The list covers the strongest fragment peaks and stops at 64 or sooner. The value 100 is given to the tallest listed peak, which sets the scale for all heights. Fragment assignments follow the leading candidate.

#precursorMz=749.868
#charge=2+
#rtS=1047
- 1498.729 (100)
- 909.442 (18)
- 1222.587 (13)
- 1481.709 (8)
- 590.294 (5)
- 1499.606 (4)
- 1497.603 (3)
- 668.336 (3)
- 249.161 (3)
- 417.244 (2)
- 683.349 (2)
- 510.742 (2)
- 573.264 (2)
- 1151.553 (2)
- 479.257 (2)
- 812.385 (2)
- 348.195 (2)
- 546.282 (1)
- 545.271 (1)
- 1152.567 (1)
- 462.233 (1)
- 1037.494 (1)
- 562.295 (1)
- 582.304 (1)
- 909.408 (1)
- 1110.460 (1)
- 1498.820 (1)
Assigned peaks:
249.161	a2+
348.195	b3+
417.244	y3+
462.233	b4+
510.742	y8-NH3++
546.282	y4+
562.295	a5+
573.264	b5-NH3+
590.294	b5+
668.336	y11++
683.349	y5+
812.385	y6+
909.442	y7+
1037.494	y8+
1151.553	y9+
1222.587	y10+
1498.729	precursor+
ID: YLANQPEHELER (confident)
PTMs: none | Calculated monoisotopic mass: 1497.7212 Da | Intensity explained: 87% | Backbone bonds with an ion: 9 of 11 | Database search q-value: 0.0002 | Observed mass: 1497.721 Da | Order not fixed by the main ion series: L10-R12

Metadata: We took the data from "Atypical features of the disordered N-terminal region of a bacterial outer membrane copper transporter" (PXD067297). The sample derives from Caulobacter vibrioides NA1000. Recorded for this sample: strain: NA1000; medium: PYE. Enzyme used for proteolysis: trypsin. Data were collected on timsTOF Pro.